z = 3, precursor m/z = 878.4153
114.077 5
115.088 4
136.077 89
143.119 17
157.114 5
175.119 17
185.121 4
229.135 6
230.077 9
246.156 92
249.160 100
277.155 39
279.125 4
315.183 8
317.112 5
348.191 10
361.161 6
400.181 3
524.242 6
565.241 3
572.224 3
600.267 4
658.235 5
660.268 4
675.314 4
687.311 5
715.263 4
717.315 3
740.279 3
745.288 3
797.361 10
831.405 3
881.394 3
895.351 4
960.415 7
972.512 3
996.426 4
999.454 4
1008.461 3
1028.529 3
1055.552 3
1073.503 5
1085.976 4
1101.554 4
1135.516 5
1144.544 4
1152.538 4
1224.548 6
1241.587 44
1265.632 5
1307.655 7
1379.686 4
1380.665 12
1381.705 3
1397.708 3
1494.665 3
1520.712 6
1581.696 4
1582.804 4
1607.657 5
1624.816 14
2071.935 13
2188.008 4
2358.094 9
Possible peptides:
1. YIAVDGGMSDNIRPALYGSEYDAR	secure
Modifications: none | Calculated monoisotopic mass: 2632.2228 Da | Precursor error: +0.5 ppm | Cleavages seen: 12 of 23 | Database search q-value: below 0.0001 | From protein: Diaminopimelate decarboxylase (lysA, P09890) | Residues: 331-354 | Protein's organism: Corynebacterium glutamicum | Residues the ladder does not order: Y1-I2, V4-D5, G6-D10, N11-I12, Y17-E20, Y21-D22
Ions assigned:
mz,ion
136.077,Imm-Y
175.119,y1
230.077,int. DN
246.156,y2
249.160,a2
277.155,b2
317.112,int. SDN
348.191,b3
524.242,y4
960.415,y8
999.454,y18-NH3(2+)
1073.503,y9
1144.544,y10
1224.548,y11-NH3
1241.587,y11
1379.686,y12-H2O
1380.665,y12-NH3
1397.708,y12
1624.816,y14
2071.935,y19

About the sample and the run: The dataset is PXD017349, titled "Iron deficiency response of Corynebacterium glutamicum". Species of origin: Corynebacterium glutamicum ATCC 13032. Digest: trypsin. MS instrument: TripleTOF 6600.